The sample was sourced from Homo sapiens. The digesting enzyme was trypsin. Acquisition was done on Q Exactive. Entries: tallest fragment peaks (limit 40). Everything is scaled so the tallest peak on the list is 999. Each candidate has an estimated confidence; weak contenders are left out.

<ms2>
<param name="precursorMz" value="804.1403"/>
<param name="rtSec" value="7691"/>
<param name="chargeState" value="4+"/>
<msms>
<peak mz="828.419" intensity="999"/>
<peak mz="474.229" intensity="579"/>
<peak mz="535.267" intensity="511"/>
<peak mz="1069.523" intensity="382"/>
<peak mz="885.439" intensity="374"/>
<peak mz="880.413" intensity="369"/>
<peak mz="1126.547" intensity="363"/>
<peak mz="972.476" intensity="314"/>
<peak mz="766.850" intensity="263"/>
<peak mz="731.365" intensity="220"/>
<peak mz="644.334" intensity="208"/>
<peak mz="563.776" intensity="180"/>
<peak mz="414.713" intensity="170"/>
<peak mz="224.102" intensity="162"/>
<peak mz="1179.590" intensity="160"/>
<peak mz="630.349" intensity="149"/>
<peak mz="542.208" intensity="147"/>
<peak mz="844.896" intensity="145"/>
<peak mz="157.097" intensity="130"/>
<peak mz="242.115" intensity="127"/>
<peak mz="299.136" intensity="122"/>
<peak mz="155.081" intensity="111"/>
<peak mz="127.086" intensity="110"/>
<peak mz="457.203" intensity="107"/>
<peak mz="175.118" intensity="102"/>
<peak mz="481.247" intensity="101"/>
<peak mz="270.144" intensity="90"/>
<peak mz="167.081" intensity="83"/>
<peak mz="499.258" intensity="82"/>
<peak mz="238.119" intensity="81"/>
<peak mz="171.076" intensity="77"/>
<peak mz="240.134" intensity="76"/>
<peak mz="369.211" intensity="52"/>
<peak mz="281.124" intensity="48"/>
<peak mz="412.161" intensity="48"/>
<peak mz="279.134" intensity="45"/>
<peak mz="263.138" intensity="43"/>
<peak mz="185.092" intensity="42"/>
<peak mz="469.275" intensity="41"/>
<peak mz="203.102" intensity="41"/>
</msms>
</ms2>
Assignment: GPSGPP(+15.99)GPDGNKGEP(+15.99)GVVGAVGTAGPSGPSGLP(+15.99)GER
ID confidence: doubtful
Observed mass: 3212.532 Da
Annotated peaks: 127.086 -> a2; 155.081 -> b2; 157.097 -> int. GV; 167.081 -> int. PS-H2O; 171.076 -> int. P(+15.99)G; 175.118 -> y1; 185.092 -> int. PS; 224.102 -> b3-H2O; 242.115 -> b3; 270.144 -> int. P(+15.99)GV; 281.124 -> b4-H2O; 299.136 -> b4; 369.211 -> int. P(+15.99)GVV; 414.713 -> y8++; 457.203 -> y4-NH3; 474.229 -> y4; 535.267 -> y11++; 563.776 -> y12++; 644.334 -> y6; 731.365 -> y7; 766.850 -> b17++; 828.419 -> y8; 844.896 -> b19++; 880.413 -> b20++; 885.439 -> y9; 972.476 -> y10; 1069.523 -> y11; 1126.547 -> y12